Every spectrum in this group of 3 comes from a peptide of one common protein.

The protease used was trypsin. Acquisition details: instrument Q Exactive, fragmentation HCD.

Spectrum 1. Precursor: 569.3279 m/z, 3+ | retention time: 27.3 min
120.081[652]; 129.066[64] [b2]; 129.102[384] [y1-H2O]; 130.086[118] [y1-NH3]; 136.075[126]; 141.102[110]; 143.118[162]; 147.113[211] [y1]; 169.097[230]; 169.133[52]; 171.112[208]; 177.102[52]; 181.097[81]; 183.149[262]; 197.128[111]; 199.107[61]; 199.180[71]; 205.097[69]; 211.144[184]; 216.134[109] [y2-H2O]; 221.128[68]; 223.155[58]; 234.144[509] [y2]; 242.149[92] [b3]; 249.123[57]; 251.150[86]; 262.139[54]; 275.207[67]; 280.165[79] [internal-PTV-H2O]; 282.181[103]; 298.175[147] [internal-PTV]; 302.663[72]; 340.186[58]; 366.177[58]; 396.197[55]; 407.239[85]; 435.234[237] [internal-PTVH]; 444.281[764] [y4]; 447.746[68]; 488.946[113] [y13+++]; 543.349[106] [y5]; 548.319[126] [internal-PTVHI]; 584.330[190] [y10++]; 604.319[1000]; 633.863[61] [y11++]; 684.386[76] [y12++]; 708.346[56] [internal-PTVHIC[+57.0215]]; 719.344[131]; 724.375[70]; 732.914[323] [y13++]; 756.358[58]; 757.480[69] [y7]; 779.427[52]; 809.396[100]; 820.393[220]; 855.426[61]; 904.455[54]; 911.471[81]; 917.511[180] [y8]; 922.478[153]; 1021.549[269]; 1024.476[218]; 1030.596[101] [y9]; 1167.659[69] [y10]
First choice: AGLPTVHIC[+57.0215]TIVPISK
Reliability: 0.99
Also possible: none close

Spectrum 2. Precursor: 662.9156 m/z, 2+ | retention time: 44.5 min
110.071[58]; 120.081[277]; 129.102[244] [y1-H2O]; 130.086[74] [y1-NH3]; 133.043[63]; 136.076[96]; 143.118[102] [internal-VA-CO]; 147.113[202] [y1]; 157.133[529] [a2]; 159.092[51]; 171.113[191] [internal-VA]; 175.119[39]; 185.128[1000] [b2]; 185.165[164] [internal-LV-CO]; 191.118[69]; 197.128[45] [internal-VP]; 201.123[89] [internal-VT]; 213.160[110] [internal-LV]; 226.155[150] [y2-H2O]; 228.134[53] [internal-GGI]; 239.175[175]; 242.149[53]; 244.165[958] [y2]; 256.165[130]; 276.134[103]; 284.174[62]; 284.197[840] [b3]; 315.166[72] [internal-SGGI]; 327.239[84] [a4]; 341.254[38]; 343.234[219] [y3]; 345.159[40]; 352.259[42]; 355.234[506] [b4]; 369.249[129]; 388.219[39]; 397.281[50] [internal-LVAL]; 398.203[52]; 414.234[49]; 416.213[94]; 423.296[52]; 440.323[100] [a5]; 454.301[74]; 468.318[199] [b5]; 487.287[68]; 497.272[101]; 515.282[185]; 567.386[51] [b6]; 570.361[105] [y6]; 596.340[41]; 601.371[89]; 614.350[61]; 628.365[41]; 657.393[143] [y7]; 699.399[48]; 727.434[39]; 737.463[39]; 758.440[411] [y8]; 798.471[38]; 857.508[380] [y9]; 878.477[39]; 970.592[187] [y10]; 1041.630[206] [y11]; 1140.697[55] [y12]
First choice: ALVALVTSGGIVPK
Reliability: 0.99
Also possible: none close

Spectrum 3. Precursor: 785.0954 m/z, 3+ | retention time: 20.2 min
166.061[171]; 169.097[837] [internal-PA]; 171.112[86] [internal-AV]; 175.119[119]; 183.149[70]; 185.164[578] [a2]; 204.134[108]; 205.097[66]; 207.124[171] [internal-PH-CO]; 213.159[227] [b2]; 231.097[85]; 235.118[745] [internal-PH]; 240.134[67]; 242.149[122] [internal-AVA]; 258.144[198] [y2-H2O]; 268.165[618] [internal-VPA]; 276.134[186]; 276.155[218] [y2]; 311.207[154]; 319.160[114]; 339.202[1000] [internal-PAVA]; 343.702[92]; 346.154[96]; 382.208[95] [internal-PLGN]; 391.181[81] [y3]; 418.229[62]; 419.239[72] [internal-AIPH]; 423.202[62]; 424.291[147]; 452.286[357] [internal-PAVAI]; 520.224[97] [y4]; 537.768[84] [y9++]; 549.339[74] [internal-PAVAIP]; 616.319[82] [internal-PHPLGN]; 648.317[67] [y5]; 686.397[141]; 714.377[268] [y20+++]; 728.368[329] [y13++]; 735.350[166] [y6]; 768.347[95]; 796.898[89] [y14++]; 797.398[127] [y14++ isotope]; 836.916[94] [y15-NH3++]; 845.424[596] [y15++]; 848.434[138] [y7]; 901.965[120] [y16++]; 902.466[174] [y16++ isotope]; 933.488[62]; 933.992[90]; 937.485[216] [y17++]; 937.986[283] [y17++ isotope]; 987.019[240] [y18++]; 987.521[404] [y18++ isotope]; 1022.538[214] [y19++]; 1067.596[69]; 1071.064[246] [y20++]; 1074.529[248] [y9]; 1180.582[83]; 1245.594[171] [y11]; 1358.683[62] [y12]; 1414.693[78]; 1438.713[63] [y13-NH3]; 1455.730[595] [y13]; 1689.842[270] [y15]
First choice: IVPAVAIPHPLGNPELSKEDEK
Reliability: 0.99
Also possible: none close

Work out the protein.
Glycine reductase complex component B subunit gamma (Selenoprotein PB gamma) (COPRO5265_0224, B5Y746, Coprothermobacter proteolyticus).

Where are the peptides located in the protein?
ALVALVTSGGIVPK (226-239), AGLPTVHICTIVPISK (365-380), IVPAVAIPHPLGNPELSKEDEK (387-408).

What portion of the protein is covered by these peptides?
52 of the 435 residues, or 12%.